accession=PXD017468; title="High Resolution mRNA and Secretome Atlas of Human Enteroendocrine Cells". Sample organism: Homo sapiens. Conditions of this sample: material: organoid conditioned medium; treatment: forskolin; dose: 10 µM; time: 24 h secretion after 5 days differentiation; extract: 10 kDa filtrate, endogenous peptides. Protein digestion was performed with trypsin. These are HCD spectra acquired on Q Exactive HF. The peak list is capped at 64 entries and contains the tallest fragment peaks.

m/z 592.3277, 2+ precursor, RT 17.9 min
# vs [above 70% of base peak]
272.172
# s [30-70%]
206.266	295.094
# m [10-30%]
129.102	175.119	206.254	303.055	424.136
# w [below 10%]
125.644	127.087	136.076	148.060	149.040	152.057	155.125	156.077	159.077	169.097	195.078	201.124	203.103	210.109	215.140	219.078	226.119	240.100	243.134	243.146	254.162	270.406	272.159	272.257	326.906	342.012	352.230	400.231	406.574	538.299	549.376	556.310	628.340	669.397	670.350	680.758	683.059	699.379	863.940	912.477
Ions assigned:
- y1, 175.119
- y2, 272.172
- y5, 628.340
- y6, 699.379
- b2, 243.134
- b5, 556.310
- b6, 669.397
- b8, 912.477
- y2-H2O, 254.162
- b5-H2O, 538.299
- a2, 215.140
Matches:
1. IENKAIQDPR - 0.99
Modified residues: none
Monoisotopic mass: 1182.6357 Da
Precursor mass error: +4.4 ppm
Explained intensity: 38%
Bonds covered: 6 of 9
Measured neutral mass: 1182.641 Da
Peptide ends: one end was not made by the enzyme
Stretches of unproven order: I1-E2, N3-K4, Q7-D8